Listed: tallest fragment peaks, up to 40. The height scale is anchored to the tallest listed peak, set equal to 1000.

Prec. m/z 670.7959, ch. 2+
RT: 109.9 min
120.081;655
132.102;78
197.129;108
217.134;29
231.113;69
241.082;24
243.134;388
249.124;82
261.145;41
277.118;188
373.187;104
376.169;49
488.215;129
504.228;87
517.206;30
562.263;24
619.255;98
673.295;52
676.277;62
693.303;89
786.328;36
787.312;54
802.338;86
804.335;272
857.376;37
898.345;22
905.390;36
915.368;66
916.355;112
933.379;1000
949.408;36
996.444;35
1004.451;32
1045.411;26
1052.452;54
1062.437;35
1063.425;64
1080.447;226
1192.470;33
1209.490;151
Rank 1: MPFQDGQEFEL [0.90]; PMFQDGQEFEL [0.10]
Two adjacent residues could be the other way round.
Modifications: none
Mass error: +1.3 ppm
Bonds covered: 8 of 10
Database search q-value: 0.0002
From protein: Galectin-10 (CLC, Q05315)
Protein positions: 81-91
Species: Homo sapiens
Measured neutral mass: 1339.577 Da
Order not fixed by the main ion series: M1-F3
Peak identities (top candidate):
120.081;655 <immonium F>
132.102;78 <y1>
197.129;108 <?>
217.134;29 <?>
231.113;69 <?>
241.082;24 <?>
243.134;388 <y2-H2O>
249.124;82 <int(EF-CO)>
261.145;41 <y2>
277.118;188 <int(EF)>
373.187;104 <int(PFQ)>
376.169;49 <b3>
488.215;129 <int(PFQD)>
504.228;87 <b4>
517.206;30 <?>
562.263;24 <?>
619.255;98 <b5>
673.295;52 <int(PFQDGQ)>
676.277;62 <b6>
693.303;89 <?>
786.328;36 <b7-H2O>
787.312;54 <b7-NH3>
802.338;86 <?>
804.335;272 <b7>
857.376;37 <?>
898.345;22 <?>
905.390;36 <a8>
915.368;66 <b8-H2O>
916.355;112 <b8-NH3>
933.379;1000 <b8>
949.408;36 <?>
996.444;35 <?>
1004.451;32 <?>
1045.411;26 <?>
1052.452;54 <a9>
1062.437;35 <b9-H2O>
1063.425;64 <b9-NH3>
1080.447;226 <b9>
1192.470;33 <b10-NH3>
1209.490;151 <b10>

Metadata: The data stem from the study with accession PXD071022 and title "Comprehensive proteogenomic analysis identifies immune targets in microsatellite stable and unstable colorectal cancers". The material is from Homo sapiens. Sample details: material: primary tumor tissue (large intestine); clinical group: colorectal adenocarcinoma; extract: HLA class I peptides (W6/32 immunoprecipitation). Was there a digestion step? No, the peptides were measured without protease treatment. Spectrometer: Orbitrap Ascend.